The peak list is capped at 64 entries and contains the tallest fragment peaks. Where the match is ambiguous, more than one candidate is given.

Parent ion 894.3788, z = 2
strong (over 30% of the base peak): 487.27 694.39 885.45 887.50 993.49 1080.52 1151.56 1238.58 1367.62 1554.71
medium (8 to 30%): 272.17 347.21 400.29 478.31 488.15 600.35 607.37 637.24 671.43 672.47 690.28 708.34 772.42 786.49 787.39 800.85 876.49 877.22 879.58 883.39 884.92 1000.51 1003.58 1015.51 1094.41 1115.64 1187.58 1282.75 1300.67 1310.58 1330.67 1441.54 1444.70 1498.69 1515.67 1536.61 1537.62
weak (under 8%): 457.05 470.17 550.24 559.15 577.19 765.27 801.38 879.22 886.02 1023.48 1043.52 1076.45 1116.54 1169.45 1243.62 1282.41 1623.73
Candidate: MSAMESASNNASEMISK - 0.99
Mods: none
Chemical formula: C69H118N20O29S3
Calculated mass: 1786.7536 Da
Precursor error: -5.9 ppm
Bond coverage: 13 of 16
Matched peaks: 272.17 is b3-H2O, 347.21 is y3, 478.31 is y4, 550.24 is b5, 607.37 is y5, 637.24 is b6, 690.28 is b7-H2O, 694.39 is y6, 708.34 is b7, 765.27 is y7, 879.58 is y8, 885.45 is parent-H2O^2+, 993.49 is y9, 1023.48 is b10, 1076.45 is b11-H2O, 1080.52 is y10, 1094.41 is b11, 1151.56 is y11, 1238.58 is y12, 1310.58 is b13, 1367.62 is y13, 1441.54 is b14, 1498.69 is y14, 1536.61 is b15-H2O, 1537.62 is b15-NH3, 1554.71 is b15, 1623.73 is b16-H2O

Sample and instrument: Source species: Prymnesium parvum. Recorded for this sample: strain: 12B1; material: lyophilized cell pellet; extract: tryptic peptides (urea/SDS lysate). Proteolytic enzyme: trypsin. Acquired on Orbitrap Fusion with CID. The fragment scans are low resolution (about ±0.5 m/z).